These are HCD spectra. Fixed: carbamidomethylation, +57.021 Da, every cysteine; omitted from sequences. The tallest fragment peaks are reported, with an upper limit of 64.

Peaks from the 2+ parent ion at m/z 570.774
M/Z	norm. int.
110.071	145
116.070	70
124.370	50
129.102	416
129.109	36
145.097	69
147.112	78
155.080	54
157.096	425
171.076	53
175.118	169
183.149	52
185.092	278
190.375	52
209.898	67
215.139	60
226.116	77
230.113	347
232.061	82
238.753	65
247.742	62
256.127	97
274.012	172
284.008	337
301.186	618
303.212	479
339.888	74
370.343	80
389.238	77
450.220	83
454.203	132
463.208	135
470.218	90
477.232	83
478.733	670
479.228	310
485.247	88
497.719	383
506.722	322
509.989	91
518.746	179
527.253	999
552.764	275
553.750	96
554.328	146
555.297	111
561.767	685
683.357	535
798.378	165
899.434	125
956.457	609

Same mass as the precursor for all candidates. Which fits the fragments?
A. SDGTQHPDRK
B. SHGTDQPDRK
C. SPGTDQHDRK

C
b and y ion matches: 4 for A, 4 for B and 12 for C.

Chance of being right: 99%
Fragment matches: 147.112: y1 | 303.212: y2 | 555.297: y4 | 683.357: y5 | 798.378: y6 | 899.434: y7 | 450.220: y7^2 | 956.457: y8 | 478.733: y8^2 | 527.253: y9^2 | 185.092: b2 | 497.719: b9^2 | 129.102: y1-H2O | 470.218: y8-NH3^2 | 518.746: y9-NH3^2 | 157.096: a2 | 561.767: precursor-H2O^2 | 155.080: PG internal | 256.127: PGT internal | 110.071: H immonium